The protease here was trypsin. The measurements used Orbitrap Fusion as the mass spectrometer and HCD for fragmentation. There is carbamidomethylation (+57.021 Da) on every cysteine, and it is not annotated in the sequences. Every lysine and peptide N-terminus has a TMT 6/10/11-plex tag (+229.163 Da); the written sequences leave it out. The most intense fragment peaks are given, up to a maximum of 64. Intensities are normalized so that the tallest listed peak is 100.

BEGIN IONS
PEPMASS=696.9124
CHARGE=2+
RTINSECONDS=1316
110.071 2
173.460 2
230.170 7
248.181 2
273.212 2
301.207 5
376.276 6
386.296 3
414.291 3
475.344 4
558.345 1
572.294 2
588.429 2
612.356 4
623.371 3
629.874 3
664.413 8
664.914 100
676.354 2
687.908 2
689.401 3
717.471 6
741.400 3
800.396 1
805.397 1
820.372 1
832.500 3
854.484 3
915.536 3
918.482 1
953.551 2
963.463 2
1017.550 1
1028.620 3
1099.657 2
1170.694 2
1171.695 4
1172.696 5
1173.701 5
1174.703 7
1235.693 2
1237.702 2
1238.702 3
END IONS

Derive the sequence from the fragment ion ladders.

The precursor m/z of 696.9124 at charge 2+ translates to a neutral mass of 1391.810 Da.

y ions in order from the C-terminus, measured from water plus a proton (19.018):
y1 376.276: +357.258 = K(+229.16)
y2 475.344: +99.068 = V
y3 588.429: +113.085 = L/I
y4 717.471: +129.042 = E
y5 832.500: +115.029 = D
Between the last y ion and the whole peptide (MH+): 560.32 = a gap, not read here

The b series goes from the N-terminus, and its starting value is a proton (1.007):
b1 301.207: +300.200 = A with the terminal +229.16
b2 414.291: +113.084 = L/I
b4 676.354: +262.063 = tentatively D + M(+15.99), or M + M, order unknown
b5 805.397: +129.043 = E
b6 918.482: +113.085 = L/I
b7 1017.550: +99.068 = V
Taking water and the last b ion from MH+ leaves 357.26 = K(+229.16)

Between the cleavages of b 414.291 and y 832.500, by the precursor mass: 147.03 = M(+15.99)

The sequence assigned to this spectrum is ALM[+15.9949]DEIVK, and its computed mass is 1391.810 Da. Note that the steps do not separate L from I.

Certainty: 99%
Peak annotations:
230.17 → intact tag
273.21 → a(1)
301.21 → b(1)
376.28 → y(1)
386.30 → a(2)
414.29 → b(2)
475.34 → y(2)
588.43 → y(3)
612.36 → b(4)-CH4SO
664.91 → p-CH4SO(2+)
676.35 → b(4)
687.91 → p-H2O(2+)
717.47 → y(4)
741.40 → b(5)-CH4SO
805.40 → b(5)
832.50 → y(5)
854.48 → b(6)-CH4SO
915.54 → y(6)-CH4SO
918.48 → b(6)
953.55 → b(7)-CH4SO
1017.55 → b(7)
1028.62 → y(7)-CH4SO